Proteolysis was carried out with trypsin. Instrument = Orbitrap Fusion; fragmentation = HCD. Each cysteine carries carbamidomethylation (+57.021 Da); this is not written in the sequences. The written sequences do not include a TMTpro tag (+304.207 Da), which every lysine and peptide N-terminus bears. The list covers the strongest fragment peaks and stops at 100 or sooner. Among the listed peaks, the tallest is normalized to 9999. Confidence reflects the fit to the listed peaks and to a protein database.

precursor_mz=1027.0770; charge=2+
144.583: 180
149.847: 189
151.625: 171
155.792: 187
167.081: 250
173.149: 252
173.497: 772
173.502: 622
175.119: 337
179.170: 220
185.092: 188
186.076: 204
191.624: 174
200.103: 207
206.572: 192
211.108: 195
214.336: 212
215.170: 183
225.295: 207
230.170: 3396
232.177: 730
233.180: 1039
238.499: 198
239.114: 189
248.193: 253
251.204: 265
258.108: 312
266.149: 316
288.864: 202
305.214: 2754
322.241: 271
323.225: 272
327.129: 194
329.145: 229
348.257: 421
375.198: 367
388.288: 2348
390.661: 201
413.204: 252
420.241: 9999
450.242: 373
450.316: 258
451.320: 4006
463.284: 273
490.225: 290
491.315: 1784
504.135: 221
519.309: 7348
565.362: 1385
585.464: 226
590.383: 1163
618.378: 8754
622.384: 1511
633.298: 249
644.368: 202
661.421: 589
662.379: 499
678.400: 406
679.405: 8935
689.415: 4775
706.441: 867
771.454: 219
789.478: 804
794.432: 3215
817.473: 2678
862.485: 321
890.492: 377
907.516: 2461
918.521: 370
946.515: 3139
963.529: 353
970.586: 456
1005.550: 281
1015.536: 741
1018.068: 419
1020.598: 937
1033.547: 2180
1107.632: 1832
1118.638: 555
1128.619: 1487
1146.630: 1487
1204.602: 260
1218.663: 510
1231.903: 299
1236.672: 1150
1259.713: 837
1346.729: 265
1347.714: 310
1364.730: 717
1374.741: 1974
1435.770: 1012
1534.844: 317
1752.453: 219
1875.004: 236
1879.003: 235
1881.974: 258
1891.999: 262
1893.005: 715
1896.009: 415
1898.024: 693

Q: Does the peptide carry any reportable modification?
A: Nope.

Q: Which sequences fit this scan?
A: DVVAQESLLDGGNK - firm

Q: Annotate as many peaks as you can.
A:
200.103  int. AQ
258.108  int. QE
305.214  intact tag
329.145  int. AQE
420.241  b1
451.320  y1
491.315  a2
519.309  b2
565.362  y2
590.383  a3
618.378  b3
622.384  y3
661.421  a4
662.379  y4-17
679.405  y4
689.415  b4
789.478  a5
794.432  y5
817.473  b5
890.492  y6-17
907.516  y6
918.521  a6
946.515  b6
1005.550  a7
1015.536  b7-18
1018.068  p-18^2
1020.598  y7
1033.547  b7
1107.632  y8
1118.638  a8
1128.619  b8-18
1146.630  b8
1218.663  y9-18
1236.672  y9
1259.713  b9
1346.729  y10-18
1347.714  y10-17
1364.730  y10
1374.741  b10
1435.770  y11
1534.844  y12